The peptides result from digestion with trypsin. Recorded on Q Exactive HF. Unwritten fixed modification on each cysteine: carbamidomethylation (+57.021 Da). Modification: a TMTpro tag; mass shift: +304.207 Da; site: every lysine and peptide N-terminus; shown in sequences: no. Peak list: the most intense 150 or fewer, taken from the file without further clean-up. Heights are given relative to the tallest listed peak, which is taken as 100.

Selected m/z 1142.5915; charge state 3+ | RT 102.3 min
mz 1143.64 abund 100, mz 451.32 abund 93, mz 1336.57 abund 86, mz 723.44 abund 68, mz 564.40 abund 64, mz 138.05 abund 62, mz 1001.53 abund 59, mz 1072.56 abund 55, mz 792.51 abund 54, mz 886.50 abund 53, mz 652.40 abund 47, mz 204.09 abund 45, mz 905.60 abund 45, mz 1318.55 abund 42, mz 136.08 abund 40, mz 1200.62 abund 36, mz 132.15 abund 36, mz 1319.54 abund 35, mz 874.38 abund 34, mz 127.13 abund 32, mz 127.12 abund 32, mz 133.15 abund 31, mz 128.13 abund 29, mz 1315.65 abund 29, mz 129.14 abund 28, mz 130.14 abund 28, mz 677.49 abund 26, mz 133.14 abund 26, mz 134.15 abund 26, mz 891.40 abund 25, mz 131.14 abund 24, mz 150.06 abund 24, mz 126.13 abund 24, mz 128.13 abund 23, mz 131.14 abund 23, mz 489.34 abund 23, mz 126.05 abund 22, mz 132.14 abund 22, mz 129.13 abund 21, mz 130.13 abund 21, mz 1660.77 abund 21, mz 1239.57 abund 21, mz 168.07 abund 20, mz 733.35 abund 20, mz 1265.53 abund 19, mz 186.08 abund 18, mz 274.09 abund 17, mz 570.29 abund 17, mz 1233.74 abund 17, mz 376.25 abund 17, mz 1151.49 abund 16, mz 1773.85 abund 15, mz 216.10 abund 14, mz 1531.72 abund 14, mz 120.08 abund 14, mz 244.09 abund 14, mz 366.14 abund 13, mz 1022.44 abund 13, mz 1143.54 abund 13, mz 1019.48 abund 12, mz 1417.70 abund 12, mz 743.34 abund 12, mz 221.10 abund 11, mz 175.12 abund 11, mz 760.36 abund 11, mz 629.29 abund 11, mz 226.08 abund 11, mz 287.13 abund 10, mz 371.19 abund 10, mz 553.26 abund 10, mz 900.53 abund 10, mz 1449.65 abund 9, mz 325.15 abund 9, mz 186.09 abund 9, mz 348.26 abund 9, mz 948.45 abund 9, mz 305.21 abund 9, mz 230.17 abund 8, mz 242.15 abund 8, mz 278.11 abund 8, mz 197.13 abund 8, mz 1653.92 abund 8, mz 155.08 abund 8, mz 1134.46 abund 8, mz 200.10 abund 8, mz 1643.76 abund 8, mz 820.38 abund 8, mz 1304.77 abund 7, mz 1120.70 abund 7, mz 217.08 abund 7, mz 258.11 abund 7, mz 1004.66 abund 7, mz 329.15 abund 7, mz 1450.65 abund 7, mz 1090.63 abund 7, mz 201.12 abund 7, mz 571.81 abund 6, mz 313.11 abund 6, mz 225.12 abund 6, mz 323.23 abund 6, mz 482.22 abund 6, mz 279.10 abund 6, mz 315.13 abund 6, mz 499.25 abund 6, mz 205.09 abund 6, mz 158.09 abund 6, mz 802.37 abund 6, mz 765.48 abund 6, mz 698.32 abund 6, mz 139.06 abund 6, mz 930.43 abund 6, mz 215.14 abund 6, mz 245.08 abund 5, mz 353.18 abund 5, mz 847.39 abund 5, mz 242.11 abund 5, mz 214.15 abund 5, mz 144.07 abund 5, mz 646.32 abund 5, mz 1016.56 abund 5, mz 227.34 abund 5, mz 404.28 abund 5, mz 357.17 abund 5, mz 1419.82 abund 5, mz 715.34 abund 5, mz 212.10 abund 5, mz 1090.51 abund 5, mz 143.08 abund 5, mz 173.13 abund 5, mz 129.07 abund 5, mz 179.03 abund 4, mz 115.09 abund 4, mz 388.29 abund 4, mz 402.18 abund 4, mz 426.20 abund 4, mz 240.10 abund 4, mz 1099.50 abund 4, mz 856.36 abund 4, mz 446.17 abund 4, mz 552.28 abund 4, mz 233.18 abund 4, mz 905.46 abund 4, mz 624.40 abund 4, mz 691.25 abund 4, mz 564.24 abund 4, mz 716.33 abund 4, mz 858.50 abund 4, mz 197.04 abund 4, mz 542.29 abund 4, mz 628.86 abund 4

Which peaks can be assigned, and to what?
451.32: y_1 +K | 564.40: y_2 +I | 677.49: y_3 +I | 792.51: y_4 +D | 905.60: y_5 +I | 1004.66: y_6 +V | 1233.74: y_8 +ND | 1304.77: y_9 +A | 376.25: b_1 +A | 489.34: b_2 +L | 652.40: b_3 +Y | 723.44: b_4 +A | 886.50: b_5 +Y | 1001.53: b_6 +D | 1072.56: b_7 +A | 1200.62: b_8 +Q | 1315.65: b_9 +D | 1531.72: b_11 +TD | 1660.77: b_12 +E | 1773.85: b_13 +L | 348.26: a_1 | 624.40: a_3 | 858.50: a_5 | 158.09: int NA-CO | 173.13: int LS-CO | 186.09: int NA | 200.10: int AQ | 201.12: int LS | 216.10: int QD-CO | 217.08: int DT | 244.09: int QD | 245.08: int DE | 279.10: int YD | 315.13: int DAQ | 329.15: int NDV | 120.08: imm(F) | 136.08: imm(Y) | 305.21: intact tag | 126.13: reporter ion | 127.12: reporter ion | 127.13: reporter ion | 128.13: reporter ion | 128.13: reporter ion | 129.13: reporter ion | 129.14: reporter ion | 130.13: reporter ion | 130.14: reporter ion | 131.14: reporter ion | 131.14: reporter ion | 132.14: reporter ion | 132.15: reporter ion | 133.14: reporter ion | 133.15: reporter ion | 134.15: reporter ion

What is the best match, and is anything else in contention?
1) ALYAYDAQDTDELSFNANDVIDIIK (almost certain, 99%)

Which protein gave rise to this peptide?
Unconventional myosin-Ie (Myo1e, Q63356), residues 1057 to 1081.

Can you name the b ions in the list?
b1, b2, b3, b4, b5, b6, b7, b8, b9, b11, b12 and b13.

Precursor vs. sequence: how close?
Since the calculated m/z is 1142.5918, the error works out to -0.2 ppm.

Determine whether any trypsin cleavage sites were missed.
Count: 0.